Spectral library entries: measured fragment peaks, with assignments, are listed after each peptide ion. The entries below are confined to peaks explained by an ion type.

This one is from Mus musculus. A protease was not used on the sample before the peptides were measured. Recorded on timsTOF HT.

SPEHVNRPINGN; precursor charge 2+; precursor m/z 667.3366
450.720	4	b8-NH3++
451.194	19	b4
510.769	8	y9++
514.264	19	y5
515.779	9	b9++
522.267	5	a5
550.266	17	b5
566.294	6	y10-H2O++
572.797	14	b10++
575.298	6	y10++
601.304	4	b11++
615.307	8	y11-NH3++
623.812	7	y11++
658.334	21	p-H2O++
658.826	100	p-NH3++
664.308	8	b6
670.370	11	y6
784.411	33	y7
820.407	7	b7
883.478	45	y8
1020.536	12	y9
1131.560	6	y10-H2O
1149.575	9	y10
Est. probability: 99%